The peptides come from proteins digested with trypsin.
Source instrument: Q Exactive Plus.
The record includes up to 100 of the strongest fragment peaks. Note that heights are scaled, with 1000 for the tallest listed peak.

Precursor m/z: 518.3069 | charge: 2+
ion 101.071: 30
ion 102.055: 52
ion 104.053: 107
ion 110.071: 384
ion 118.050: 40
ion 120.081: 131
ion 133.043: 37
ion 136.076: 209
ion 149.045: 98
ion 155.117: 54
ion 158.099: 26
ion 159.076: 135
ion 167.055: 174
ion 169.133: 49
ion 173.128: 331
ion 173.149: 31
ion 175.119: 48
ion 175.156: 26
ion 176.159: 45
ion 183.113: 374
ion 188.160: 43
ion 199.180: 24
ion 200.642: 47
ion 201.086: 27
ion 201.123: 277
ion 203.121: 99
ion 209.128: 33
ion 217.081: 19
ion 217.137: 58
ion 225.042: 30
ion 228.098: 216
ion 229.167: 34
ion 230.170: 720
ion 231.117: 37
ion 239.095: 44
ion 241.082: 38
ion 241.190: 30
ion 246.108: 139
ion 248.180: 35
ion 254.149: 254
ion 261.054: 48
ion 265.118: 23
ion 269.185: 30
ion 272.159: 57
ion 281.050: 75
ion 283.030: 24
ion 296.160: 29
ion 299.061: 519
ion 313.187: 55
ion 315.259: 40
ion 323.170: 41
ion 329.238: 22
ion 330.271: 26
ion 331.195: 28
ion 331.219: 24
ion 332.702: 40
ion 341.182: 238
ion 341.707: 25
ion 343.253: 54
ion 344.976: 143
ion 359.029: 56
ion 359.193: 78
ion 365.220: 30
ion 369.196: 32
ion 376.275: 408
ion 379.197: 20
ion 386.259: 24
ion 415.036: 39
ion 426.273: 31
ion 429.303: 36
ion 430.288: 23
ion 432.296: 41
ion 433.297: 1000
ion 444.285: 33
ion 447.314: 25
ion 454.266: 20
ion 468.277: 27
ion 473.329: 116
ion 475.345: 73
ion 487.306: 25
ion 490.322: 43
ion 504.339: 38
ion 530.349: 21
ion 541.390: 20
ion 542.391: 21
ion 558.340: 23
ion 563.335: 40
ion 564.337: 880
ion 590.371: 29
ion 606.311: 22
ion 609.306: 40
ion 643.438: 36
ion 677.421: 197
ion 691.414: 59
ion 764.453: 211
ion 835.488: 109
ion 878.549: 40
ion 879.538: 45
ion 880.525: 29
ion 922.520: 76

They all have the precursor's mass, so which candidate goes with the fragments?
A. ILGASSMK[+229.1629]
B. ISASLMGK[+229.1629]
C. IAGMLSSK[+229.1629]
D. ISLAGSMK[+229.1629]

Answer: B, ISASLMGK[+229.1629]. Matched fragment ions of the b and y series: 2 for A, 10 for B, 2 for C and 4 for D.

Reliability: firm, 99%
Fragment ions: 376.275 = y1 +K[+229.1629]; 433.297 = y2 +G; 564.337 = y3 +M; 677.421 = y4 +L; 764.453 = y5 +S; 835.488 = y6 +A; 922.520 = y7 +S; 201.123 = b2 +IS; 272.159 = b3 +A; 359.193 = b4 +S; 183.113 = b2-H2O; 254.149 = b3-H2O; 341.182 = b4-H2O; 454.266 = b5-H2O; 173.128 = a2; 331.195 = a4; 159.076 = internal SA; 228.098 = internal SAS-H2O; 246.108 = internal SAS; 104.053 = imm M; 230.170 = intact tag